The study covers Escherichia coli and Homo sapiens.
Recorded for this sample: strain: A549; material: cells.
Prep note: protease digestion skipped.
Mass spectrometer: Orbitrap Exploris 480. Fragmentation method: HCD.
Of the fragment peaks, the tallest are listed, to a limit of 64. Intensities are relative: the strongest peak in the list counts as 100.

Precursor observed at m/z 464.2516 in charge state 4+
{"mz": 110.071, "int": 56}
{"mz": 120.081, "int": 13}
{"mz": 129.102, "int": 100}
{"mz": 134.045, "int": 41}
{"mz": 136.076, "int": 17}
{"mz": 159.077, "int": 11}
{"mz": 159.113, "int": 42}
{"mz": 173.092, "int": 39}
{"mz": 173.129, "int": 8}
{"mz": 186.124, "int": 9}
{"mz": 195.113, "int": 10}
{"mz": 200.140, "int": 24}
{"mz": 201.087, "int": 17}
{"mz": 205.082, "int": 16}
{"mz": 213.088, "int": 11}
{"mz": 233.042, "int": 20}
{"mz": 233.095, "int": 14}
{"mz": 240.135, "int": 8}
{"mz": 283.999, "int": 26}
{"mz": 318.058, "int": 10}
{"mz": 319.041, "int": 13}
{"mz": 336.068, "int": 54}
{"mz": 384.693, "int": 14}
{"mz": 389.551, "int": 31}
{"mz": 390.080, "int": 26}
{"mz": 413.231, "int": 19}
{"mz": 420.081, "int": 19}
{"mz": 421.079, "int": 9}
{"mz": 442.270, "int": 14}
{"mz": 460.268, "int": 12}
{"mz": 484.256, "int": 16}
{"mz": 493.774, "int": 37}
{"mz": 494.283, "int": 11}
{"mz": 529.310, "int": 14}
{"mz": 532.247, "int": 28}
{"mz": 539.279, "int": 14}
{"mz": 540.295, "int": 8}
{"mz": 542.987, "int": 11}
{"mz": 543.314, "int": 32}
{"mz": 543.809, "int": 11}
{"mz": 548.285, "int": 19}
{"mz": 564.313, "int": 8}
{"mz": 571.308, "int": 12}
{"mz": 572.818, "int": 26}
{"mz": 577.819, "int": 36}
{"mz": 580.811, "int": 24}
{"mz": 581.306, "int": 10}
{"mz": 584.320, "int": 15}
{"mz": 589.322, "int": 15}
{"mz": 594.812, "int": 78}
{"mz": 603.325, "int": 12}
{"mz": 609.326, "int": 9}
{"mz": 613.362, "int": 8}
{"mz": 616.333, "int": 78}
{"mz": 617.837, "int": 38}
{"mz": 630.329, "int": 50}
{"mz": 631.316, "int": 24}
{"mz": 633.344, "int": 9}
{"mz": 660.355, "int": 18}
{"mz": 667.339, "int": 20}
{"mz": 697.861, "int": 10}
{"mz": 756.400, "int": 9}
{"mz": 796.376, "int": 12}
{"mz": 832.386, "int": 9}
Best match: SRSNSVHAKQVAEKLEA (prob. 0.99)
Modifications: none
Intensity explained: 19%
Backbone bonds with an ion: 8 of 16
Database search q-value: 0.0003
Neutral mass: 1852.977 Da
Order not shown by the fragments: S1-S5, A8-K9, K14-A17
Assigned peaks: 110.071 is Imm-H; 201.087 is y2-H2O; 384.693 is b7++; 442.270 is y4-H2O; 484.256 is b9++; 532.247 is b5; 539.279 is b10-H2O++; 543.809 is y10++; 548.285 is b10++; 571.308 is y5-H2O; 589.322 is y5; 631.316 is b6; 633.344 is b12++; 660.355 is y6; 697.861 is b13++